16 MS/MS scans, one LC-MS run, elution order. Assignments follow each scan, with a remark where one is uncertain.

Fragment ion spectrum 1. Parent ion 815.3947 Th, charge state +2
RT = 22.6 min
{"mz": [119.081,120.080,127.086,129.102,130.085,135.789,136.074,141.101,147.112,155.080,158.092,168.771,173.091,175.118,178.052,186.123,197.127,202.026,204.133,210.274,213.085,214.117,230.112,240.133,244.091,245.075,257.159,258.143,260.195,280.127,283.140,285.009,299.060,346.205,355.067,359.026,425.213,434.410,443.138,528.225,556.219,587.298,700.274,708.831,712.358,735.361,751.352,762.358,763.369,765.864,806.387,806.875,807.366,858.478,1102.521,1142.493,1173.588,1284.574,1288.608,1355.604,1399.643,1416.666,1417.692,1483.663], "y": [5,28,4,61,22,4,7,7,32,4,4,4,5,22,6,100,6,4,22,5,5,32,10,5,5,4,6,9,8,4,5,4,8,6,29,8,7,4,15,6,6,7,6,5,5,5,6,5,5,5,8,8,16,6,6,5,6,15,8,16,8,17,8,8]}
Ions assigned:
147.112,y1 +K
346.205,y3 +AQ
858.478,y7
1102.521,y9 +ED
1173.588,y10 +A
587.298,y10++
1288.608,y11 +D
1416.666,y12 +Q
708.831,y12++
214.117,b2 +[Carbamidomethyl]-GV
1284.574,b11
1355.604,b12 +A
1483.663,b13 +Q
129.102,y1-H2O
130.085,y1-NH3
257.159,y2-H2O
258.143,y2-NH3
1399.643,y12-NH3
186.123,a2
806.387,prec-H2O++
806.875,prec-NH3++
244.091,QD internal
245.075,ED internal
Putative IDs:
1. [Carbamidomethyl]-GVQDAEDRLNEAQK (possible, 60%)
Neutral mass: 1628.775 Da

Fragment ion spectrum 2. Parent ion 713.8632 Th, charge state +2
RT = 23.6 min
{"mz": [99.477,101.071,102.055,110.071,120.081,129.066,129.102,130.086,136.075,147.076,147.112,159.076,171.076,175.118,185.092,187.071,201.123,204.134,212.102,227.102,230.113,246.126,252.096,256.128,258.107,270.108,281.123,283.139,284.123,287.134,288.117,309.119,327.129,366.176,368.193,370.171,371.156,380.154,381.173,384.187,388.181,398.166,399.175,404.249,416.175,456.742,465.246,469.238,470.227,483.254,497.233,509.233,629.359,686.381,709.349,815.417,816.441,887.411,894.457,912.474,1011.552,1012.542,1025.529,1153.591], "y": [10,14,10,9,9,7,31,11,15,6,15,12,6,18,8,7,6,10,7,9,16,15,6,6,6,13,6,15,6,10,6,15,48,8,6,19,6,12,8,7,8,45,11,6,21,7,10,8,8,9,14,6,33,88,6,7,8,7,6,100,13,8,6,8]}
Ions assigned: none made
Putative IDs: unknown
Neutral mass: 1425.712 Da

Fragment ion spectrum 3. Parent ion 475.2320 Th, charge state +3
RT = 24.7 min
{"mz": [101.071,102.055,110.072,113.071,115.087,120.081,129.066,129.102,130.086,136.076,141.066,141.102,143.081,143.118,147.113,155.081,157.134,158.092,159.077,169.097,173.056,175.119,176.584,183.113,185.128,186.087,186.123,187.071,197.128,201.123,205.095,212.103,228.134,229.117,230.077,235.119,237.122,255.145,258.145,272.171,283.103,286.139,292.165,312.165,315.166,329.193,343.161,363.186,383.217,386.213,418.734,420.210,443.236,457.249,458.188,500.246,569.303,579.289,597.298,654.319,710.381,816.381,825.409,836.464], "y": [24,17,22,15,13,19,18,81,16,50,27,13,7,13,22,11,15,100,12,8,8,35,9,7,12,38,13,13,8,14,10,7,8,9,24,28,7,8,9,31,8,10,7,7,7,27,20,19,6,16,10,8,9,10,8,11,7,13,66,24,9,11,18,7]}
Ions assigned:
147.113,y1 +K
363.186,y3 +SE
500.246,y4 +H
597.298,y5 +P
710.381,y6 +I
825.409,y7 +D
186.087,b2 +[Carbamidomethyl]-GA
129.102,y1-H2O
130.086,y1-NH3
258.145,y2-H2O
579.289,y5-H2O
158.092,a2
228.134,GGL internal
230.077,DGG internal
286.139,GLD internal
343.161,DGGL internal
102.055,imm(E)
110.072,imm(H)
Putative IDs:
1. [Carbamidomethyl]-GAADGGLDIPHSEK (likely, 65%)
2. GAAD[Carbamidomethyl]GGLDIPHSEK (unlikely, 5%)
Neutral mass: 1422.674 Da

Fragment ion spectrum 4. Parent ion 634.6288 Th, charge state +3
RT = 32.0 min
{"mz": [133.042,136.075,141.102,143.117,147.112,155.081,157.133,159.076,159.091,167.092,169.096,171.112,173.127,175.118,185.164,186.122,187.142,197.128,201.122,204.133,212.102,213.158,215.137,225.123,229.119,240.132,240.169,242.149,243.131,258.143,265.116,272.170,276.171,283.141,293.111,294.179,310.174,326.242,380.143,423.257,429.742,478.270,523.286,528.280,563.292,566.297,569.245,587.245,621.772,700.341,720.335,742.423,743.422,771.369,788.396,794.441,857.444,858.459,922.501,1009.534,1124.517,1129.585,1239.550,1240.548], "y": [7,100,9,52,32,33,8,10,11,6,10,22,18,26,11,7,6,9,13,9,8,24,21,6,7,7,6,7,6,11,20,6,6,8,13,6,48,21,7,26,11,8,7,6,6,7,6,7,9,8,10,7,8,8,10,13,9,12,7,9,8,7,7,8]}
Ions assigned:
147.112,y1 +K
523.286,y4 +TFQ
1124.517,y9
1239.550,y10 +D
720.335,y12++ +SL
171.112,b2 +AV
258.143,y2-NH3
143.117,a2
380.143,YES internal
136.075,imm(Y)
1240.548,y10 13C
Putative IDs:
1. AVYESLDGDD[Carbamidomethyl]KETFQK (unlikely, 10%)
2. AVYESLDGDDKE[Carbamidomethyl]TFQK (unlikely, 10%)
3. AVYESLDGD[Carbamidomethyl]DKETFQK (unlikely, 10%)
Neutral mass: 1900.865 Da

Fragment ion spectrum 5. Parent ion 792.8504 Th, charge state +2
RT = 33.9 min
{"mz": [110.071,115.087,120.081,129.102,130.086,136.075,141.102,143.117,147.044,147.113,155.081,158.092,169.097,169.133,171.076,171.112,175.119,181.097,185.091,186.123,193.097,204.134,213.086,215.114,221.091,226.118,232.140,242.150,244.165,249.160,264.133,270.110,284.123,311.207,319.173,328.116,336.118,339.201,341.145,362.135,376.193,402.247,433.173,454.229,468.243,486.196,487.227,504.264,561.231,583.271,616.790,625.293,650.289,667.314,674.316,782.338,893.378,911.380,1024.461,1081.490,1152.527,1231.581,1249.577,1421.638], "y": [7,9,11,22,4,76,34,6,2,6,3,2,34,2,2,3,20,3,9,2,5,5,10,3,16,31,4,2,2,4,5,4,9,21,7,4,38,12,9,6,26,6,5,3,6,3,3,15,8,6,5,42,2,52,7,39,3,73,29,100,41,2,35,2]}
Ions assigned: none made
Putative IDs: not identified
Neutral mass: 1583.686 Da

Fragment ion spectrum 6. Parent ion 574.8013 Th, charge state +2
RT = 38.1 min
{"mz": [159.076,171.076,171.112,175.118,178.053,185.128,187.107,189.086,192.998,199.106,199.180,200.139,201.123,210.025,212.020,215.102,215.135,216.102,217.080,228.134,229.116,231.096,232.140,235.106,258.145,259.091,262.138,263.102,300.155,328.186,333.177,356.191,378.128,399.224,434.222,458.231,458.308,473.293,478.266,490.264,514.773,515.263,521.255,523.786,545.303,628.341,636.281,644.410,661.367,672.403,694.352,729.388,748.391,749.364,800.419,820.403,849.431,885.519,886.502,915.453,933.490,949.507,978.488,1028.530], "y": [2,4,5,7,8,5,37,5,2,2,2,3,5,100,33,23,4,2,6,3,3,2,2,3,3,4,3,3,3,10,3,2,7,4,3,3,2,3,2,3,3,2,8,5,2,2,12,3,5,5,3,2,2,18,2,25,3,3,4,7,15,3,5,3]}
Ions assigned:
262.138,y2 +DK
333.177,y3 +A
434.222,y4 +T
521.255,y5 +S
636.281,y6 +D
749.364,y7 +I
820.403,y8 +A
933.490,y9 +L
215.102,b2 +DV
328.186,b3 +L
399.224,b4 +A
187.107,a2
300.155,AID internal
Putative IDs:
1. DVLAIDSTADK as its M+1 isotope (probable, 90%)
PTMs: none
Elemental formula: C48H82N12O20
Monoisotopic mass: 1146.5768 Da
From protein: RNA helicase (PHATRDRAFT_27821, B7G0R3)
Neutral mass: 1147.588 Da (M+1 peak)

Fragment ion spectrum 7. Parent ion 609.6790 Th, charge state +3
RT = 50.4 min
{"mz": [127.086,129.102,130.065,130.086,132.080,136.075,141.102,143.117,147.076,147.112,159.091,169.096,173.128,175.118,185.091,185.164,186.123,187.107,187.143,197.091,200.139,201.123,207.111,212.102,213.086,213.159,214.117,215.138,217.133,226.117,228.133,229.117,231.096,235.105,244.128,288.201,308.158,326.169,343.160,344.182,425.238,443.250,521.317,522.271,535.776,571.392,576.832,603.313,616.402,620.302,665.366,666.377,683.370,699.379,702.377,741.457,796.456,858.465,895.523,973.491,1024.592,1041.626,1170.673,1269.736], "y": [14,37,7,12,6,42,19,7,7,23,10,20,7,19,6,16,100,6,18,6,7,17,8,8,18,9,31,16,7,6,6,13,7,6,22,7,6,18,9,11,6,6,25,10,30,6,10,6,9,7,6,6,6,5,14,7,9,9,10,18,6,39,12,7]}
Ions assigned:
147.112,y1 +K
616.402,y5
1041.626,y9
521.317,y9++
1170.673,y10 +E
1269.736,y11 +V
214.117,b2 +NV
343.160,b3 +E
129.102,y1-H2O
130.086,y1-NH3
1024.592,y9-NH3
576.832,y10-H2O++
197.091,b2-NH3
186.123,a2
308.158,VEP-H2O internal
326.169,VEP internal
344.182,ETL internal
443.250,VETL internal
683.370,PNTIKE internal
Putative IDs:
1. NVETLVEPNTIKEIVK as its M+1 isotope (probable, 90%)
PTMs: none
Elemental formula: C81H140N20O27
Monoisotopic mass: 1825.0197 Da
From protein: Exportin-1 (PTTT1_LOCUS33300, A0A8J9X6S1)
Neutral mass: 1826.015 Da (M+1 peak)

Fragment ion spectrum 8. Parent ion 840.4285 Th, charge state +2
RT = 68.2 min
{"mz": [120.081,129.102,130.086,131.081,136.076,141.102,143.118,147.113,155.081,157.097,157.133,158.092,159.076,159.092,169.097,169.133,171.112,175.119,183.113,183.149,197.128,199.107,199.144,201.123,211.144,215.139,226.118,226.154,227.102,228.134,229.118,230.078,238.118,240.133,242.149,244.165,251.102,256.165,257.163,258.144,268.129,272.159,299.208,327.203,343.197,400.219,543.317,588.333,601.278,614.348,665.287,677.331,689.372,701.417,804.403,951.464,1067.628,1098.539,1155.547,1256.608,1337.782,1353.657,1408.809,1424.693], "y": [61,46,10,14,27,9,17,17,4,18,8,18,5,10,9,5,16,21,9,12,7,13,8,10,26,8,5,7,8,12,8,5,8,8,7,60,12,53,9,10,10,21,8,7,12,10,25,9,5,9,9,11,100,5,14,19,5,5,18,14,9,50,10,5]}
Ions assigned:
175.119,y1 +R
689.372,y7
804.403,y8 +D
951.464,y9 +F
1098.539,y10 +F
1155.547,y11 +G
1256.608,y12 +T
1353.657,y13 +P
677.331,y13++
1424.693,y14 +A
157.097,b2 +GV
256.165,b3 +V
327.203,b4 +A
158.092,y1-NH3
129.102,a2
299.208,a4
131.081,TG-CO internal
141.102,AP-CO internal
143.118,VA-CO internal
159.076,TG internal
169.097,AP internal
171.112,VA internal
199.107,PT internal
199.144,VV internal
226.118,PAG internal
665.287,PTGFFD internal
120.081,imm(F)
Putative IDs:
1. GVVAPTGFFDPAGFAAR (confident, 99%)
PTMs: none
Elemental formula: C79H114N20O21
Monoisotopic mass: 1678.8467 Da
Precursor mass error: -2.6 ppm
From protein: Protein fucoxanthin chlorophyll a/c protein (Lhcx2, B7FR60)
Neutral mass: 1678.842 Da

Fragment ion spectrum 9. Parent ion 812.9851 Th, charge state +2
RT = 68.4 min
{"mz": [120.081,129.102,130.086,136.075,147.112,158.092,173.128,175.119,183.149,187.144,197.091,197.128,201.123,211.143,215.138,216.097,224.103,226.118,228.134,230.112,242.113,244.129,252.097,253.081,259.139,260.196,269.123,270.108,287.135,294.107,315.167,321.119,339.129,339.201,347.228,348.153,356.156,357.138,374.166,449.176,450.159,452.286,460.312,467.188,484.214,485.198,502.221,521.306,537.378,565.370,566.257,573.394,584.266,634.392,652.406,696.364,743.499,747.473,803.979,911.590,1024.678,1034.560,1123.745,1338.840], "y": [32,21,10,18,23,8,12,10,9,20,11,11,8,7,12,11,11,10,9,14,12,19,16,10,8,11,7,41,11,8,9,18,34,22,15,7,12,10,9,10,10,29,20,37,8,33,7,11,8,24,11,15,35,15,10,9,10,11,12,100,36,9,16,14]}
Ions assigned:
147.112,y1 +K
260.196,y2 +I
347.228,y3 +S
460.312,y4 +L
573.394,y5 +I
743.499,y7 +GL
911.590,y9 +PA
1024.678,y10 +L
1123.745,y11 +V
1338.840,y13 +SQ
287.135,b2 +[Carbamidomethyl]-QT
374.166,b3 +S
502.221,b4 +Q
129.102,y1-H2O
130.086,y1-NH3
269.123,b2-H2O
270.108,b2-NH3
356.156,b3-H2O
357.138,b3-NH3
484.214,b4-H2O
485.198,b4-NH3
584.266,b5-NH3
696.364,b6-H2O
1034.560,b10-H2O
158.092,a1
259.139,a2
803.979,prec-H2O++
173.128,LS-CO internal
183.149,LP-CO internal
201.123,LS internal
211.143,LP internal
216.097,SQ internal
226.118,PAG internal
228.134,QV internal
315.167,SQV internal
339.201,LPAG internal
452.286,PAGLI internal
565.370,PAGLIL internal
Putative IDs:
1. [Carbamidomethyl]-QTSQVLPAGLILSIK (possible, 50%)
Neutral mass: 1623.956 Da

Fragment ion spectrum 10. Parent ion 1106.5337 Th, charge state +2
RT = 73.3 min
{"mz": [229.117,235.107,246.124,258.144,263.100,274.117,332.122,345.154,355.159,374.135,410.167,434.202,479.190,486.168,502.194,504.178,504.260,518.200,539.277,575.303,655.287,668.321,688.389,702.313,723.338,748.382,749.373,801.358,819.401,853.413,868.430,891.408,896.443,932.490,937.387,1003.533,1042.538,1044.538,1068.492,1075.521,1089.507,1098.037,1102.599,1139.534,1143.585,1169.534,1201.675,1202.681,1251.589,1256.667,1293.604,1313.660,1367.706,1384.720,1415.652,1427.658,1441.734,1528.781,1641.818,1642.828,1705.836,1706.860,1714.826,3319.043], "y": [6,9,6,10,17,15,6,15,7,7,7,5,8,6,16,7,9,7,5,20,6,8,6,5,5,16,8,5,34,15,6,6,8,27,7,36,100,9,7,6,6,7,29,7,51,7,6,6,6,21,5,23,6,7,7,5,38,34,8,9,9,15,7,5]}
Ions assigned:
504.260,y4
575.303,y5 +A
688.389,y6 +L
1042.538,y9 +PEQ
1143.585,y10 +T
1256.667,y11 +L
1384.720,y12 +Q
1441.734,y13 +G
1528.781,y14 +S
263.100,b2 +FD
410.167,b3 +F
1068.492,b9
1169.534,b10 +T
258.144,y2-H2O
1367.706,y12-NH3
479.190,b4-H2O
937.387,b8-H2O
235.107,a2
229.117,EV internal
246.124,SW-CO internal
274.117,SW internal
355.159,PEQ internal
539.277,PEQLA internal
668.321,PEQLAE internal
Putative IDs:
1. FDFSWSGQLTPEQLAEVEK as its M+1 isotope (confident, 99%)
PTMs: none
Elemental formula: C101H147N23O33
Monoisotopic mass: 2210.0532 Da
From protein: Alanine--tRNA ligase (PTTT1_LOCUS14719, A0A8J9T9Q1)
Neutral mass: 2211.053 Da (M+1 peak)

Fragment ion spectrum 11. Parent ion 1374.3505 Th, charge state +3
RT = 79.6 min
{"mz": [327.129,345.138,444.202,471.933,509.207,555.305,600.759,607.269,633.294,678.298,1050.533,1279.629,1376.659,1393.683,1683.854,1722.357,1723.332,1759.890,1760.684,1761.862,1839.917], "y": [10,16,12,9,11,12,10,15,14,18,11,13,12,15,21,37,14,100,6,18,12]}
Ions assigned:
1050.533,y9
1279.629,y11 +TQ
1393.683,y12 +N
1759.890,y16
1722.357,y32++
345.138,b4
444.202,b5 +V
607.269,b6 +Y
678.298,b7 +A
1376.659,y12-NH3
327.129,b4-H2O
Putative IDs:
1. AASDVYAPISGTVVEIN[Deamidated]DKLSDDPGLVNTQAEGEAWFIK (possible, 55%)
2. AASDVYAPISGTVVEINDKLSDDPGLVNTQAEGEAWFIK as its M+1 isotope (unlikely, 5%)
Neutral mass: 4120.030 Da

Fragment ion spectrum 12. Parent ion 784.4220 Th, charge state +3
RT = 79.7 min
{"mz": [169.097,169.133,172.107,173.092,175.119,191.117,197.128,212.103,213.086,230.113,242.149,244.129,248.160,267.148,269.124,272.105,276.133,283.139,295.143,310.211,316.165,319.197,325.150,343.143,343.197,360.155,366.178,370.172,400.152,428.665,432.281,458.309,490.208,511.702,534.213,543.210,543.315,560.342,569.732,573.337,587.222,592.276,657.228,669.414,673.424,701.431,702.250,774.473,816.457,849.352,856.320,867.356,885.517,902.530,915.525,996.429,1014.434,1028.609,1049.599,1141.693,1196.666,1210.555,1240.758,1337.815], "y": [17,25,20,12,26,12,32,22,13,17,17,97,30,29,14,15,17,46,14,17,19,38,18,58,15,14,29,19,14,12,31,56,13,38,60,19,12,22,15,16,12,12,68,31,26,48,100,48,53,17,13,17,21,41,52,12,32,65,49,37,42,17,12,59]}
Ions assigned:
175.119,y1 +R
458.309,y4 +GII
573.337,y5 +D
701.431,y6 +K
816.457,y7 +D
915.525,y8 +V
1028.609,y9 +L
1141.693,y10 +I
1240.758,y11 +V
1337.815,y12 +P
669.414,y12++
272.105,b2 +[Carbamyl]-MP
343.143,b3 +A
490.208,b4 +F
1014.434,b8
1210.555,b10 +PV
849.352,b7-H2O
996.429,b8-H2O
310.211,PVI internal
316.165,PAF internal
343.197,VDK internal
592.276,PAFFE internal
Putative IDs:
1. [Carbamyl]-MPAFFETFPVILVDKDGIIR (likely, 80%)
Neutral mass: 2350.244 Da

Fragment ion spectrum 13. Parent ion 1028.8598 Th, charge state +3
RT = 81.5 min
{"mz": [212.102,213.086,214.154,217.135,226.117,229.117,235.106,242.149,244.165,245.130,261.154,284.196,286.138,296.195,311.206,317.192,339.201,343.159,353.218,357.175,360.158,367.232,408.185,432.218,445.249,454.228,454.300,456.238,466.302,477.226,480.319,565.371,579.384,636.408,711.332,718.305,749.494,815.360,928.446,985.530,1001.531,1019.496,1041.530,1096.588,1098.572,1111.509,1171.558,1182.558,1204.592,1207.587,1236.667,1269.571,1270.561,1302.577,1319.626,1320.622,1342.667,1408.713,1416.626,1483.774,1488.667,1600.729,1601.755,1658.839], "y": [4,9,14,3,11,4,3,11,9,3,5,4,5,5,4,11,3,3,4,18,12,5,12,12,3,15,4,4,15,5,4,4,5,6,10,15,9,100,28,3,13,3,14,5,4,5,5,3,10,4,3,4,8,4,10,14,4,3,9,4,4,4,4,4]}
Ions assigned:
261.154,y2 +NK
244.165,y4++ +II
1096.588,y10
245.130,b2 +LM
360.158,b3 +D
1488.667,b13
1601.755,b14 +I
217.135,a2
Putative IDs:
1. LMDILSNEDNTEIISWLPHGNGFIINK as its M+1 isotope (possible, 45%)
Neutral mass: 3083.558 Da (M+1 peak)

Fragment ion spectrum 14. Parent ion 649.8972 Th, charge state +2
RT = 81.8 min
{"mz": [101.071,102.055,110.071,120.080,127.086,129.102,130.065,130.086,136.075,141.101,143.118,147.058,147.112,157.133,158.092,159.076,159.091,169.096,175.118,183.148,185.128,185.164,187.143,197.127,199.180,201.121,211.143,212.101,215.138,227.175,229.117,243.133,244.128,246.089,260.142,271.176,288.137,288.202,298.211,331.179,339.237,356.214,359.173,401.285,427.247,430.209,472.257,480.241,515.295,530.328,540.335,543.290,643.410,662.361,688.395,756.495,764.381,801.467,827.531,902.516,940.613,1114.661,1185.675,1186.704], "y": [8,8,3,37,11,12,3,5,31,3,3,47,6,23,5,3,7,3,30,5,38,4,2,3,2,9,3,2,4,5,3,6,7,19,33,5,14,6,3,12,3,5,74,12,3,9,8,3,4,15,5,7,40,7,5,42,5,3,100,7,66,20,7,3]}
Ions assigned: none made
Putative IDs: unidentified
Neutral mass: 1297.780 Da

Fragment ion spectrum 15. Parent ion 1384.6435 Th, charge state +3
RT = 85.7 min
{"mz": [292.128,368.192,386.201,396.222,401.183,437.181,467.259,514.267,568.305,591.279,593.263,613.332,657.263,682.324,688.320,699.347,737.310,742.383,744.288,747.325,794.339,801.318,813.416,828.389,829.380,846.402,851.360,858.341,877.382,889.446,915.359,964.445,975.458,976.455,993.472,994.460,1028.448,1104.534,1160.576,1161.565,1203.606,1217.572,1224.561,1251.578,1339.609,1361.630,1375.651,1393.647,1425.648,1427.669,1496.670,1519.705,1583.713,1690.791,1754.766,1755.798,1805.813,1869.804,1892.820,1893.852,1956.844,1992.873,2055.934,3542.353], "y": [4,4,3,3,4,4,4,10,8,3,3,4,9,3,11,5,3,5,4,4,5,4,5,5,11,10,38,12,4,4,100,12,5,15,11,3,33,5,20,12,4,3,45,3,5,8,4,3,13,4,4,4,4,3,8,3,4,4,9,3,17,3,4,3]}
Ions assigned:
437.181,y3 +M[Oxidation]DR
657.263,y5 +GY
744.288,y6 +S
801.318,y7 +G
858.341,y8 +G
915.359,y9 +G
1028.448,y10 +I
1224.561,y12 +PV
1425.648,y14 +SN
1496.670,y15 +A
1583.713,y16 +S
1754.766,y18 +GN
1869.804,y19 +N[Deamidated]
1956.844,y20 +S
2055.934,y21 +V
846.402,b8
993.472,b9 +F
1393.647,b13
794.339,y8-CH4SO
851.360,y9-CH4SO
964.445,y10-CH4SO
1160.576,y12-CH4SO
1519.705,y16-CH4SO
1805.813,y19-CH4SO
396.222,b4-H2O
467.259,b5-H2O
568.305,b6-H2O
699.347,b7-H2O
828.389,b8-H2O
829.380,b8-NH3
975.458,b9-H2O
976.455,b9-NH3
1375.651,b13-H2O
292.128,YQ internal
386.201,VNTA internal
401.183,PMTA internal
514.267,PMTAL internal
Putative IDs:
1. VVNTATMEFPMTALVEAYQVSN[Deamidated]GNSASNPVIGGGSGYM[Oxidation]DR (probable, 85%)
PTMs: deamidation on N22 and oxidation on M38
Elemental formula: C176H275N47O63S3
Monoisotopic mass: 4150.8922 Da
Precursor mass error: +4.0 ppm
From protein: Uncharacterized protein (PTTT1_LOCUS37588, A0A8J9X4X0)
Neutral mass: 4150.909 Da

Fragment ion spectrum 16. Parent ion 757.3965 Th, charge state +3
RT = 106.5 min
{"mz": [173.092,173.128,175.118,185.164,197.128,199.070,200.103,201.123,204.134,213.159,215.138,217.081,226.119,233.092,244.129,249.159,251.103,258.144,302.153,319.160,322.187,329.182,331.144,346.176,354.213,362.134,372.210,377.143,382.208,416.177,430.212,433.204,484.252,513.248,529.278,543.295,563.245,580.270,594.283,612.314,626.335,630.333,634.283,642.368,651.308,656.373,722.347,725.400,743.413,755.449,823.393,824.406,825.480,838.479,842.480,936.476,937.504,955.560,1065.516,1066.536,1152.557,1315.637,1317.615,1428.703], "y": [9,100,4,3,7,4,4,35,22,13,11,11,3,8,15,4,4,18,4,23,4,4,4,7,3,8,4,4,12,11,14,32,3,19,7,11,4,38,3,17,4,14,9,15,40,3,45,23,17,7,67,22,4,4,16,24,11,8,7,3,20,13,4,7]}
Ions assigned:
319.160,y2 +D[Carbamidomethyl]K
433.204,y3 +N
580.270,y4 +F
651.308,y5 +A
722.347,y6 +A
823.393,y7 +T
936.476,y8 +I
1065.516,y9 +E
1152.557,y10 +S
1428.703,y12 +LY
201.123,b2 +TV
258.144,b3 +G
329.182,b4 +A
630.333,b7 +AMV
743.413,b8 +L
842.480,b9 +V
955.560,b10 +L
416.177,y3-NH3
563.245,y4-NH3
634.283,y5-NH3
382.208,b5-H2O
513.248,b6-H2O
612.314,b7-H2O
725.400,b8-H2O
173.128,a2
173.092,TA internal
185.164,VL-CO internal
197.128,IT-H2O internal
199.070,SE-H2O internal
200.103,GAA internal
213.159,VL internal
215.138,IT internal
217.081,SE internal
226.119,TAA-H2O internal
233.092,YS-H2O internal
244.129,TAA internal
251.103,YS internal
302.153,AMV internal
331.144,GAAM internal
Putative IDs:
1. TVGAAMVLVLYSEITAAFND[Carbamidomethyl]K (possible, 40%)
2. TVGAAMVLVLYSEITAAFNDK[Carbamidomethyl] (unlikely, 35%)
Neutral mass: 2269.168 Da

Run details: Organism(s): Phaeodactylum tricornutum. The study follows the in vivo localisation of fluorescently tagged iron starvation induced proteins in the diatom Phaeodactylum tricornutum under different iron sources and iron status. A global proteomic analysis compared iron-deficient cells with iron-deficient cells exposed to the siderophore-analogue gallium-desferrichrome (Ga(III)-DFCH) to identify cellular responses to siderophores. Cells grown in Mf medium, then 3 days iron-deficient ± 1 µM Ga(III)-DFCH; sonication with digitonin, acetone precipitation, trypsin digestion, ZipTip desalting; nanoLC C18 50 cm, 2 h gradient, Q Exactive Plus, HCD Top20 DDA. Peptides were generated by digestion with trypsin. Run on Q Exactive Plus.